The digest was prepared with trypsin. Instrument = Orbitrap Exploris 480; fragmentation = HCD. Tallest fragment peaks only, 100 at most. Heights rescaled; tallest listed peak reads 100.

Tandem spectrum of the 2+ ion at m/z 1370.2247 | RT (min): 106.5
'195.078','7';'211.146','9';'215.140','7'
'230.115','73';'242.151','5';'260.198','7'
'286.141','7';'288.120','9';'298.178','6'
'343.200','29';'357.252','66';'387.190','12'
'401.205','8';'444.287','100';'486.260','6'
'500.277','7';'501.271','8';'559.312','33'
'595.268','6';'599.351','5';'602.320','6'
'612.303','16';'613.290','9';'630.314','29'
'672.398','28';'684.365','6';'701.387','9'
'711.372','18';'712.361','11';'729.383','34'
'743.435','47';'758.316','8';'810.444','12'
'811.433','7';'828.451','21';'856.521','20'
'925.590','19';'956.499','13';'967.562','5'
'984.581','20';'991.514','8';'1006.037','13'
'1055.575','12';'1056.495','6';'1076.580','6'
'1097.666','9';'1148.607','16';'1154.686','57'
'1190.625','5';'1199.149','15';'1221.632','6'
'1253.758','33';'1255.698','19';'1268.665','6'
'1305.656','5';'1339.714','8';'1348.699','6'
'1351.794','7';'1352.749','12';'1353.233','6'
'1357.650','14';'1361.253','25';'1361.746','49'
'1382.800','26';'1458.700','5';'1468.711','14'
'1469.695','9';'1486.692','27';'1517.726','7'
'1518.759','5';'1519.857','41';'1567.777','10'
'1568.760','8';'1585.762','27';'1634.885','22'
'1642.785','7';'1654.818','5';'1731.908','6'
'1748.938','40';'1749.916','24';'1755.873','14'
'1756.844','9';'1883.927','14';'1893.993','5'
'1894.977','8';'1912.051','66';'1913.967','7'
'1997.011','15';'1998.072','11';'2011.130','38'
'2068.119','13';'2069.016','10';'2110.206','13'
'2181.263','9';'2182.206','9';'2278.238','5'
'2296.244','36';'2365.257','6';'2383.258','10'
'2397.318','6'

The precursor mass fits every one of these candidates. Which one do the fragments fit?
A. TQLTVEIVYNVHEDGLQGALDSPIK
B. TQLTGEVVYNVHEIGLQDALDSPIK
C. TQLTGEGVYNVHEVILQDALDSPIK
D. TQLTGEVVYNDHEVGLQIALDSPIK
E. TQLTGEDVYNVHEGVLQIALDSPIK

D, TQLTGEVVYNDHEVGLQIALDSPIK. Ion types: b and y; matched: 10 for A, 20 for B, 13 for C, 33 for D and 24 for E.

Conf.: 99%
Ions assigned: y2 (260.198), y3 (357.252), y4 (444.287), y5 (559.312), y6 (672.398), y7 (743.435), y8 (856.521), y9 (984.581), y10 (1097.666), y11 (1154.686), y12 (1253.758), y13 (1382.800), y14 (1519.857), y15 (1634.885), y16 (1748.938), y17(2+) (956.499), y18(2+) (1006.037), y19(2+) (1055.575), y21(2+) (1148.607), b2 (230.115), b3 (343.200), b5 (501.271), b6 (630.314), b7 (729.383), b8 (828.451), b9 (991.514), b12 (1357.650), b13 (1486.692), b14 (1585.762), b15 (1642.785), b16 (1755.873), b17 (1883.927), b18 (1997.011), y9-NH3 (967.562), y16-NH3 (1731.908), y17-H2O (1893.993), y17-NH3 (1894.977), y22-NH3(2+) (1190.625), b6-H2O (612.303), b6-NH3 (613.290), b7-H2O (711.372), b7-NH3 (712.361), b8-H2O (810.444), b8-NH3 (811.433), a6 (602.320), a7 (701.387), a13 (1458.700), int PI (211.146), int LT (215.140), int QL (242.151), int GEV (286.141), int TGE (288.120), int SPI (298.178), int TGEV (387.190), int LTGE (401.205)